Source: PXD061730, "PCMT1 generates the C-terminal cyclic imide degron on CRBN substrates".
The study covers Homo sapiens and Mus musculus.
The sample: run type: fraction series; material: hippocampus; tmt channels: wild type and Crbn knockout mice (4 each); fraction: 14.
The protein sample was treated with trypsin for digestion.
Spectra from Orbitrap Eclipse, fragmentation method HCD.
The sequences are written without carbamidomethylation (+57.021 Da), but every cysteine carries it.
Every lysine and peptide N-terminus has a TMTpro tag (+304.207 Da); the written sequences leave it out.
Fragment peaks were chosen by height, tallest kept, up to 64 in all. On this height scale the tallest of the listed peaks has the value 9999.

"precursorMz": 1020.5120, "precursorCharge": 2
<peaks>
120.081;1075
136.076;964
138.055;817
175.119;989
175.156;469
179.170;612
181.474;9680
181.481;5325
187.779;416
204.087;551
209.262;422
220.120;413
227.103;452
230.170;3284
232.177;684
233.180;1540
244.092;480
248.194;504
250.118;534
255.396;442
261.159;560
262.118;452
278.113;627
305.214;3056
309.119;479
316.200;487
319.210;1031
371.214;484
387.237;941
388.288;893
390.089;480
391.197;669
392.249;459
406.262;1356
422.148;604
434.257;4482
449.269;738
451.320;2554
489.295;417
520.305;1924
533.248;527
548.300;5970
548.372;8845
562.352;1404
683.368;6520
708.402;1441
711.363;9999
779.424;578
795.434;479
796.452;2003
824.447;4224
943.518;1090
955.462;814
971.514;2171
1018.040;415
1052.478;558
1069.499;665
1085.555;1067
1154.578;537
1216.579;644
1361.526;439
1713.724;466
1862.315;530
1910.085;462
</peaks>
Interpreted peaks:
y1 +K 451.320
y2 +P 548.372
y3 +C 708.402
y4 +S 795.434
y5 +C 955.462
y6 +N 1069.499
y7 +F 1216.579
b1 +E 434.257
b2 +N 548.300
b3 +Y 711.363
b4 +L 824.447
b5 +F 971.514
b6 +N 1085.555
y6-NH3 1052.478
a1 406.262
a2 520.305
a3 683.368
a4 796.452
a5 943.518
NY-CO internal 250.118
LF internal 261.159
FN internal 262.118
NY internal 278.113
NYL internal 391.197
FNC internal 422.148
imm(F) 120.081
imm(Y) 136.076
cleaved tag 305.214
Match: ENYLFNCSCPK - 99%
Molecular formula: C77[13C]14H140N18[15N]4O26S2
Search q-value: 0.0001
Protein: Protein-lysine N-trimethyltransferase SMYD5 (Smyd5, Q3TYX3)
Position in protein: 369-379
Residues whose order the peaks leave open: none